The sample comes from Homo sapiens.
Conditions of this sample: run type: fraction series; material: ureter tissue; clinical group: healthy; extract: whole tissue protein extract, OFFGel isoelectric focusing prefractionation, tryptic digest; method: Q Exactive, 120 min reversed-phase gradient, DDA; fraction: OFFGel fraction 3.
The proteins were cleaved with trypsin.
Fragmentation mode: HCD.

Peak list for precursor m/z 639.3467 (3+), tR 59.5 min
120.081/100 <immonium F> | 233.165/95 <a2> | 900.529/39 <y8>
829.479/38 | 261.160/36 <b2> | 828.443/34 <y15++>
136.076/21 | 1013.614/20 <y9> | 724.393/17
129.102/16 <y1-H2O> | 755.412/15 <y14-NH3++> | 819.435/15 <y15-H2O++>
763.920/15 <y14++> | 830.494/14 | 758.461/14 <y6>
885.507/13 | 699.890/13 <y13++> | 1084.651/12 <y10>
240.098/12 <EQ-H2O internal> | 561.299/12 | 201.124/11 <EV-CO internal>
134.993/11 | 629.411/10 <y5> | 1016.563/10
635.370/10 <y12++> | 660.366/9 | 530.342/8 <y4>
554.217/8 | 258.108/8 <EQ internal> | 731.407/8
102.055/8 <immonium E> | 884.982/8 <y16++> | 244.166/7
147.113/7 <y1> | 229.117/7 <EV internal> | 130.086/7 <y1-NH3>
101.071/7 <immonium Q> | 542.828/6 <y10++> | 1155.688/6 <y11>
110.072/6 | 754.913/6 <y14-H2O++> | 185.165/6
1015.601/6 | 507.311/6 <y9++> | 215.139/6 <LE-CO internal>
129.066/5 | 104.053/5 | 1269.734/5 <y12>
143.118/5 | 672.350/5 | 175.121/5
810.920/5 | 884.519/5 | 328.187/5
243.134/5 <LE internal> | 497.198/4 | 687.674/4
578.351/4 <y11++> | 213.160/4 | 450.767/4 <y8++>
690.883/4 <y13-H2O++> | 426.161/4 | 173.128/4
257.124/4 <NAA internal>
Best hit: FLEQQ(+0.98)NAALAAEVNRLK
Confidence: 0.90
Other contenders: FLEQ(+0.98)QNAALAAEVNRLK, 0.05
The fragments leave the site open.
PTMs: deamidation on Q5
Molecular formula: C84H138N24O27
Error: +1.0 ppm
Matched intensity: 70%
Backbone bonds with an ion: 13 of 16
Source protein: Desmin (DES, P17661)
Location: 128-144